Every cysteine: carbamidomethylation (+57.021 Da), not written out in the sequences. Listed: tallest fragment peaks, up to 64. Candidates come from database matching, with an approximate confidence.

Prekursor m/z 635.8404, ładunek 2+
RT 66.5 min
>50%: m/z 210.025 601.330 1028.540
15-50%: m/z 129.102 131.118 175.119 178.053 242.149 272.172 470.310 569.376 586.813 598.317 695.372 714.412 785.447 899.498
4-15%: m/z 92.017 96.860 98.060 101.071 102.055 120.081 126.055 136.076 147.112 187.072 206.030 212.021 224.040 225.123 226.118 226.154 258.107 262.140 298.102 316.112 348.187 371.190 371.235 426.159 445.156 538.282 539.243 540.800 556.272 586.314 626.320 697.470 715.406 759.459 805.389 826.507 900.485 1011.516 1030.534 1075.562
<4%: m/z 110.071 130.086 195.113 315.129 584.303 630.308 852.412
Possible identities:
- [+42.0106]-GSEEEKVVVPR [0.90]
Mods: acetylation on the N-terminus
Molecular formula: C54H91N15O20
Error: +7.7 ppm
Cleavages seen: 10 of 10
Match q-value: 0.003
Marked peaks:
* 569.376 = y5+
* 175.119 = y1+
* 272.172 = y2+
* 470.310 = y4+
* 697.470 = y6+
* 586.314 = y10++
* 371.235 = y3+
* 826.507 = y7+
* 298.102 = b3-H2O+
* 102.055 = Imm-E
* 316.112 = b3+
* 187.072 = b2+
* 445.156 = b4+
Probable second peptide in the scan: LQENAIPVTER/2 at m/z 635.34, with b2+ 242.149, b3+ 371.190, b5+ 556.272, y5+ 601.330, y6+ 714.412, y7+ 785.447, y8+ 899.498, y9+ 1028.540

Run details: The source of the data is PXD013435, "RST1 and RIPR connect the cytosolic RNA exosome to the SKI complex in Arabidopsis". The sample was prepared from Arabidopsis thaliana. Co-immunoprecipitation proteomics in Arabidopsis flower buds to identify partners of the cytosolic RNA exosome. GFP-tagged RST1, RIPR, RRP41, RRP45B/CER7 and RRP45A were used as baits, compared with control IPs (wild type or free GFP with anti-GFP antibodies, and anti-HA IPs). The sample: strain: Col-0; material: flower buds. Cleavage enzyme: trypsin. Acquisition was done on Q Exactive.